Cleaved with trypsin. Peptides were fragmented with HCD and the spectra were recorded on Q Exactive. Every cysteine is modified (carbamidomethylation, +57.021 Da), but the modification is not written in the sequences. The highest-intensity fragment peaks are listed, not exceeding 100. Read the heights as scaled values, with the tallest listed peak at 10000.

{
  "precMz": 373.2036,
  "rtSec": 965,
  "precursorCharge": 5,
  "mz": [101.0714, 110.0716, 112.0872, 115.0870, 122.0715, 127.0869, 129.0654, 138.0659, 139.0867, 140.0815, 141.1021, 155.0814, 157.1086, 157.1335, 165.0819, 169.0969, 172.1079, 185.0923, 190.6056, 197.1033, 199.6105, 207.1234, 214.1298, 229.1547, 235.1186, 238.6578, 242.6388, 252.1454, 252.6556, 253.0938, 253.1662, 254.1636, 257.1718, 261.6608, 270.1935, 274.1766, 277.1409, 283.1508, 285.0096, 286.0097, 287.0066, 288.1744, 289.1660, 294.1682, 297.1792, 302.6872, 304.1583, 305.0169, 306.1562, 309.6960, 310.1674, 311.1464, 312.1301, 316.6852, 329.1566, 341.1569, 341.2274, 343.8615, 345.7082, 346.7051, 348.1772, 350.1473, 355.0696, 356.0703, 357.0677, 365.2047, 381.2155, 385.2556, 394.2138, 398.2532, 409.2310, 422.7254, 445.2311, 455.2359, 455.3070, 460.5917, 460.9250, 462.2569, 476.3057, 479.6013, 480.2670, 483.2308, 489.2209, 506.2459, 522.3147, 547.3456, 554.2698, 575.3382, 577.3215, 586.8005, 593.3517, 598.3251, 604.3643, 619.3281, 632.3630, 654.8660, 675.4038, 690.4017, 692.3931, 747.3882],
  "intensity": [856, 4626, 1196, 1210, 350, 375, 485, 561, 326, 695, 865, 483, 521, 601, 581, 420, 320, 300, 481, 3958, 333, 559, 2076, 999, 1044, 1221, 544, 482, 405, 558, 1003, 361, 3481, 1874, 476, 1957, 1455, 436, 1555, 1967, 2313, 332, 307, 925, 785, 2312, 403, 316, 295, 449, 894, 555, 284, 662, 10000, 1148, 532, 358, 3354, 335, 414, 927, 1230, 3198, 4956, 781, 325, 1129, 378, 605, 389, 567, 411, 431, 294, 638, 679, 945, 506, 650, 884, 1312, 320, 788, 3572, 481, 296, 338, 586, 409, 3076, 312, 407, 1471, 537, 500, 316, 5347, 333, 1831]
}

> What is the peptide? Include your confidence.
{"GRDPGALRPHDPAHRPL": "very strong"}

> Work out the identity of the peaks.
| m/z | ion |
|---|---|
| 101.0714 | GA-CO internal |
| 110.0716 | imm H |
| 112.0872 | imm R-NH3 |
| 127.0869 | PG-CO internal |
| 129.0654 | GA internal |
| 141.1021 | PA-CO internal |
| 155.0814 | PG internal |
| 165.0819 | b3^2 |
| 169.0969 | PA internal |
| 197.1033 | b2-NH3 |
| 207.1234 | PH-CO internal |
| 214.1298 | b2 |
| 229.1547 | y2 |
| 235.1186 | PH internal |
| 253.0938 | HD internal |
| 261.6608 | y4^2 |
| 270.1935 | LR internal |
| 294.1682 | HR internal |
| 297.1792 | y5^2 |
| 306.1562 | PAH internal |
| 311.1464 | b3-H2O |
| 312.1301 | b3-NH3 |
| 329.1566 | b3 |
| 341.2274 | ALR internal |
| 345.7082 | y6^2 |
| 350.1473 | PHD internal |
| 365.2047 | AHR internal |
| 385.2556 | y3 |
| 394.2138 | y7-H2O^2 |
| 398.2532 | GALR internal |
| 455.2359 | a5 |
| 460.5917 | y12^3 |
| 460.9250 | y12^3 13C |
| 462.2569 | PAHR internal |
| 479.6013 | y13^3 |
| 483.2308 | b5 |
| 506.2459 | RPHD internal |
| 522.3147 | y4 |
| 554.2698 | b6 |
| 586.8005 | b11^2 |
| 593.3517 | y5 |
| 598.3251 | y10^2 |
| 654.8660 | y11^2 |
| 690.4017 | y6 |